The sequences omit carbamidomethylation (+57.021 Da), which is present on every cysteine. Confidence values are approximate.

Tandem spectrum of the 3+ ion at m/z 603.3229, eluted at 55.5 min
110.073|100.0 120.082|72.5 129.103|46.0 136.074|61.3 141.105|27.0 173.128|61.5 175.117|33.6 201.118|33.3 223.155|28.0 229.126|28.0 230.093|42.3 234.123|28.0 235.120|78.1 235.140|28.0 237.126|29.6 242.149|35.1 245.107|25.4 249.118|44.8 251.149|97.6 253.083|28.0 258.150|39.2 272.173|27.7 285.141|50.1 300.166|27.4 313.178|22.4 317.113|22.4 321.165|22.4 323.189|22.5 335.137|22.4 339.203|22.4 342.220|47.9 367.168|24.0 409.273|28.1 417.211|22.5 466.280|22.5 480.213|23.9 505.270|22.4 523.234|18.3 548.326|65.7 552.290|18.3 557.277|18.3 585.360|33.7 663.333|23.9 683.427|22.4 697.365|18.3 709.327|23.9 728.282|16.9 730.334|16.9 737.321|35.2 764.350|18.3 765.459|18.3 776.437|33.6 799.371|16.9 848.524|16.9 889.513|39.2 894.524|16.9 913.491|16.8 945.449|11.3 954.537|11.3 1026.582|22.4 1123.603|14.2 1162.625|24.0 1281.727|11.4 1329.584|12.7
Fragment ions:
m/z 175.117: y1
m/z 272.173: y2
m/z 548.326: y4
m/z 663.333: y5
m/z 776.437: y6
m/z 889.513: y7
m/z 1026.582: y8
m/z 251.149: b2
m/z 505.270: y8-NH3^2+
m/z 697.365: y12-NH3^2+
m/z 223.155: a2
m/z 110.073: H immonium
m/z 120.082: F immonium
m/z 136.074: Y immonium
Proposed peptides: {"LHFEASPHLLDIYPR": "99%"}
Modifications: none; Elemental formula: C85H126N22O22; Bonds covered: 8 of 14

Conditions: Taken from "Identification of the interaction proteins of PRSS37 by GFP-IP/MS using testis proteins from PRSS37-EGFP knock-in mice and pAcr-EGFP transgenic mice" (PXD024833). The sample material stems from Mus musculus. Testis lysates immunoprecipitated with anti-GFP mAb magnetic beads; SDS elution, TCA precipitation, reduction/alkylation, trypsin digestion; nanoLC C18 90 min gradient on TripleTOF 5600, IDA mode. Experimental condition: material: testis; genotype: PRSS37-EGFP knock-in heterozygous; extract: anti-GFP immunoprecipitation. The protease used was trypsin. The experiment used TripleTOF 5600 as its mass spectrometer.